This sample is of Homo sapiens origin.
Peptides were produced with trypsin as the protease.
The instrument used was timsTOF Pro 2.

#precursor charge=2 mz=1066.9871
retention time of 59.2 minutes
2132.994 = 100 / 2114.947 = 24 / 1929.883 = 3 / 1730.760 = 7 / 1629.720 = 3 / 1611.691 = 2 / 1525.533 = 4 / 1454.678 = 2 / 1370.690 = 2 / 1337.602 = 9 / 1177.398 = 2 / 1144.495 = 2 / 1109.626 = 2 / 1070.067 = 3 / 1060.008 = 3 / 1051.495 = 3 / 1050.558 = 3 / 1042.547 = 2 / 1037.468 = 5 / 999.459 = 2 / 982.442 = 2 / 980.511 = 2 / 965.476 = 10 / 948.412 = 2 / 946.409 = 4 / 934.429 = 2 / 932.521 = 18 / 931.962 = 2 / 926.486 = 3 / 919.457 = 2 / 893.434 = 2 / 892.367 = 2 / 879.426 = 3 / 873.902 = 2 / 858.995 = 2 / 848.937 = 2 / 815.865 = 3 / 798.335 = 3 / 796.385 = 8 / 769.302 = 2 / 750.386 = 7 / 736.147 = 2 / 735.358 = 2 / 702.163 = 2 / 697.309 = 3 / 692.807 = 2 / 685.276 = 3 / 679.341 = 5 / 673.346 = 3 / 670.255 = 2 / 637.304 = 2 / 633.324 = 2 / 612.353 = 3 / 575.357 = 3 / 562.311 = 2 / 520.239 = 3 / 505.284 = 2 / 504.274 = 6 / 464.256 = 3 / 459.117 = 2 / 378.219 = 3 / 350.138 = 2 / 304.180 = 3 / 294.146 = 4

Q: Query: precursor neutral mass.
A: (m/z − 1.00728) × 2 = 2131.960 Da.

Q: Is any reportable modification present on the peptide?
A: Yes, namely oxidation on M18.

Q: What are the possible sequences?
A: GLAYVEYENESQASQAVM[Oxidation]K, firm, 99%

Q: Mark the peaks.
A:
965.476,y9
1337.602,y12
796.385,b7
750.386,y7
504.274,b5
679.341,y6
946.409,y16++
294.146,y2
1629.720,y14
464.256,y4
633.324,b6
1611.691,y14-H2O